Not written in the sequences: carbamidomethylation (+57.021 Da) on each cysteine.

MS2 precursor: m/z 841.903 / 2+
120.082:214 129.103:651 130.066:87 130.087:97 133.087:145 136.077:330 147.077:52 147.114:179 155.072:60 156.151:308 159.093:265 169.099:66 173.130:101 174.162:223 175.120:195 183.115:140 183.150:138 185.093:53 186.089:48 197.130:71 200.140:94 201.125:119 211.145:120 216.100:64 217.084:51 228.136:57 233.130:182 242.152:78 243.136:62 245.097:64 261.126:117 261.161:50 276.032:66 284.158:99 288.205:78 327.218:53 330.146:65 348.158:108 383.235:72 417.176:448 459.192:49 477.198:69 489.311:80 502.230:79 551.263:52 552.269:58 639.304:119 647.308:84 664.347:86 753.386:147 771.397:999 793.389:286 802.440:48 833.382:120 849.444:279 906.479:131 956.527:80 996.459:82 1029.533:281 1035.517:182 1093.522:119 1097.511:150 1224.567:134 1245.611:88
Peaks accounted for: 147.114 [y(1) +K], 552.269 [y(4) +FEE], 639.304 [y(5) +S], 849.444 [y(7) +PL], 1093.522 [y(9) +PM(+15.99)], 211.145 [b(2) +IP], 129.103 [y(1)-H2O], 130.087 [y(1)-NH3], 1029.533 [y(9)-CH4SO], 1245.611 [y(11)-CH4SO], 183.150 [a(2)], 833.382 [prec-NH3²⁺], 330.146 [internal-PYS-H2O], 348.158 [internal-PYS], 477.198 [internal-PYSE], 120.082 [imm(F)], 136.077 [imm(Y)]
Possible peptides: {"IPYSEPM(+15.99)PLSFEEK": "85%"}
Share of listed intensity explained: 33%; From protein: Activating signal cointegrator 1 complex subunit 3 (ASCC3, Q8N3C0); Protein's organism: Homo sapiens; Observed mass: 1681.791 Da

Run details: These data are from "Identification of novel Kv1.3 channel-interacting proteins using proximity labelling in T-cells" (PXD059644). Taxon: Homo sapiens. The sample: strain: Jurkat clone E6-1; material: cells; medium: RPMI-1640 with 10% FBS. Proteolysis: trypsin. MS instrument: Q Exactive. Peaks come from MaxQuant's processed lists, in which most multiply charged fragments are given as 1+.